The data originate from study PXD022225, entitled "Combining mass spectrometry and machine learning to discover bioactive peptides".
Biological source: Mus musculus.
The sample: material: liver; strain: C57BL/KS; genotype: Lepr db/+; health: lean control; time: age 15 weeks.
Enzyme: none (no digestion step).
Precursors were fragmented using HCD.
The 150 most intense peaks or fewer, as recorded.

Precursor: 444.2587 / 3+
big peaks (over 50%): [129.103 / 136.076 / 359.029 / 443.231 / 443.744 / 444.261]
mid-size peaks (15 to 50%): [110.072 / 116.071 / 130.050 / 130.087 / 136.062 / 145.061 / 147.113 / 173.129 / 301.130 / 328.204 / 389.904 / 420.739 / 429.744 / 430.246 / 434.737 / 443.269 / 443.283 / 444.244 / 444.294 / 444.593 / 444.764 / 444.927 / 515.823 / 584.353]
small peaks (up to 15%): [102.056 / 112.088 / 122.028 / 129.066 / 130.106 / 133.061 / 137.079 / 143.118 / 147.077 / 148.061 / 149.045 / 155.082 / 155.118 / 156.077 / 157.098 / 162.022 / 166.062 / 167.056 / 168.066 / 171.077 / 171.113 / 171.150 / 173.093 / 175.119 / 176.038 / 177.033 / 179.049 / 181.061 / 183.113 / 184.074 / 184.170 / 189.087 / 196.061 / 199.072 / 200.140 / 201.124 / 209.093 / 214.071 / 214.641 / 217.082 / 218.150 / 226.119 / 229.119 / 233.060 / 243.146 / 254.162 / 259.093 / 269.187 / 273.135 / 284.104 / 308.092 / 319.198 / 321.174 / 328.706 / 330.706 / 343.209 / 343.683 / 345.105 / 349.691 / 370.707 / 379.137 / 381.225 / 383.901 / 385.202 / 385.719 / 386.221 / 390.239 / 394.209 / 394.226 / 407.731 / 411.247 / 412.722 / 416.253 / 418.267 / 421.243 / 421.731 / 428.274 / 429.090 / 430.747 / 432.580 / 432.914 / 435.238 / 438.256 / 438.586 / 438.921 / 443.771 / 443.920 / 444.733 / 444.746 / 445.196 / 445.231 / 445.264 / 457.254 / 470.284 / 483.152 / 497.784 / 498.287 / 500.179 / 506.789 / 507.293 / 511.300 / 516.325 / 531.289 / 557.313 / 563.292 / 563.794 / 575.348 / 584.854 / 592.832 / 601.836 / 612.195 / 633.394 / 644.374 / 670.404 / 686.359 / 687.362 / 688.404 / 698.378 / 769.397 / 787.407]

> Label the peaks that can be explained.
ion	m/z
y1	147.11
y2	218.15
y3	319.20
y4	418.27
y6	633.39
y9^2	515.82
y10^2	584.35
y10^3	389.90
b2	301.13
b3^2	229.12
b5	698.38
b5^2	349.69
b7^2	457.25
b8^2	506.79
b9^2	557.31
b10^2	592.83
y1-H2O	129.10
y1-NH3	130.09
y2-H2O	200.14
y2-NH3	201.12
y10-H2O^2	575.35
b8-H2O^2	497.78
a2	273.14
p-H2O^3	438.26
p-NH3^3	438.59
p^3	444.26
internal-SKVT	416.25
immonium H	110.07
immonium R-NH3	112.09
immonium Y	136.08
y1-H2O M+1	130.11
immonium Y M+1	137.08
y10^3 M+1	390.24
p-NH3^3 M+1	438.92
p^3 M+1	444.59
b8-H2O^2 M+1	498.29
b8^2 M+1	507.29
y9^2 M+1	516.33
y10^2 M+1	584.85

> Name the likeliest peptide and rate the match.
  YHRLQSKVTAK | 0.99